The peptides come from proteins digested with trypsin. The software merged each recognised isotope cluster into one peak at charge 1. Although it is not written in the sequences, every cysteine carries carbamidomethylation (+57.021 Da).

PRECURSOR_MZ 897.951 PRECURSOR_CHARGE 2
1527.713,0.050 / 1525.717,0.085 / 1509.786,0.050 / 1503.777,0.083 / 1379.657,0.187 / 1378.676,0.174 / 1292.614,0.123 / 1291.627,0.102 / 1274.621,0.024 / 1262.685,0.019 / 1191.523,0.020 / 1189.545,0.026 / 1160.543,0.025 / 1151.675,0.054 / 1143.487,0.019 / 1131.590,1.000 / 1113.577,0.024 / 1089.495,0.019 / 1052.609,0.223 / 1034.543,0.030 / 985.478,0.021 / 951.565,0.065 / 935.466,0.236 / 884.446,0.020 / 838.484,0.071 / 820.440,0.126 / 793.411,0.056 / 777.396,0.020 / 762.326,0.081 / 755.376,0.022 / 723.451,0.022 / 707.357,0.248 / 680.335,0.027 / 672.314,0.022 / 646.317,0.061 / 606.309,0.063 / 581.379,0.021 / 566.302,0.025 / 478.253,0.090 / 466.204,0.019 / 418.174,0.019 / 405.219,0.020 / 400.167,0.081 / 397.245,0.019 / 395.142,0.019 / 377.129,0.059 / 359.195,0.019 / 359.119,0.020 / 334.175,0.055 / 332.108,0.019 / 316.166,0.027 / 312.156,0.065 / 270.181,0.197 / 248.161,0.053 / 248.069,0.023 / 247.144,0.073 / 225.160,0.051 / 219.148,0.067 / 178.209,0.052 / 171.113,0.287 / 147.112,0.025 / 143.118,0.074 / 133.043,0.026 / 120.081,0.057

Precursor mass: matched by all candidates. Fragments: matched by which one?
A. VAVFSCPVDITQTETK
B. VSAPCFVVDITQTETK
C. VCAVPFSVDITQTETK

Select A (VAVFSCPVDITQTETK). Matching the b and y ions to the spectrum gives 16 for A, 8 for B and 8 for C.

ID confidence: 0.99
Identified fragments:
  120.081 immonium F
  133.043 immonium C(cam)
  143.118 a2
  147.112 y1
  171.113 b2
  219.148 int VF-CO
  247.144 int VF
  248.069 int SC
  248.161 y2
  270.181 b3
  312.156 int PVD
  316.166 int VFS-H2O
  334.175 int VFS
  359.195 y3-H2O
  478.253 y4
  566.302 y10 2+
  606.309 y5
  646.317 y11 2+
  707.357 y6
  820.440 y7
  935.466 y8
  1034.543 y9
  1113.577 y10-H2O
  1131.590 y10
  1291.627 y11
  1378.676 y12
  1525.717 y13